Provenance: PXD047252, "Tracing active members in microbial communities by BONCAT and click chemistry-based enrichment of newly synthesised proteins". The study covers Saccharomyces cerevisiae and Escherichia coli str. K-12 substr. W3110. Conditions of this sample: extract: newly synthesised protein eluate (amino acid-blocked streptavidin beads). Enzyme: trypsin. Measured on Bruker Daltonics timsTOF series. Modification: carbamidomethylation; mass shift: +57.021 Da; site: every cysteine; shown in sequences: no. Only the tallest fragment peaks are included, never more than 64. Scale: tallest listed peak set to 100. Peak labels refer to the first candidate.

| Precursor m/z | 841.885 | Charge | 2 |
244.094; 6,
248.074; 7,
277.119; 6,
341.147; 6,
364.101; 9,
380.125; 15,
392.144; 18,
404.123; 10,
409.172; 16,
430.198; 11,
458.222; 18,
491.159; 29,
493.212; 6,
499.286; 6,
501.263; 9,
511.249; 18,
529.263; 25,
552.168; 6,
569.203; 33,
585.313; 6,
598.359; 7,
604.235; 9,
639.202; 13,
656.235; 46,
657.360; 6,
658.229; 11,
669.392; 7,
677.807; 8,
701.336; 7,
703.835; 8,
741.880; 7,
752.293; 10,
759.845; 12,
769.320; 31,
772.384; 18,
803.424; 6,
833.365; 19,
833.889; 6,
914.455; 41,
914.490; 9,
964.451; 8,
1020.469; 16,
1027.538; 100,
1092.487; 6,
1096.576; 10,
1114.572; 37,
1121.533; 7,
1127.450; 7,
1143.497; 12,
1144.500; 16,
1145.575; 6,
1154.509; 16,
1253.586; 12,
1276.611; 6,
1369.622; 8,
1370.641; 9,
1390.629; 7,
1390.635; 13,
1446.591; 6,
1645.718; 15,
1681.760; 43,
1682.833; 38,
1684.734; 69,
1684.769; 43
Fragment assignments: y3 409.172; y4 569.203; y5 656.235; y6 769.320; y10 1154.509; y11 1253.586; b5 430.198; b6 529.263; b7 657.360; b8 772.384; b10 914.455; b11 1027.538; b12 1114.572; y2-NH3 277.119; y3-NH3 392.144; y4-NH3 552.168; y5-NH3 639.202; y6-NH3 752.293; b4-H2O 341.147; b6-H2O 511.249; b12-H2O 1096.576; a6 501.263; precursor-NH3++ 833.365; int DQ 244.094; int CDQ 404.123; int SCDQ 491.159
Ranking:
1) AASEAVKDAALSCDQF (99%)
Elemental formula: C70H111N19O27S; Theoretical neutral mass: 1681.7618 Da; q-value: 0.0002; Source protein: Small ribosomal subunit protein uS2 (rpsB, P0A7V2); Termini: one end was not made by the enzyme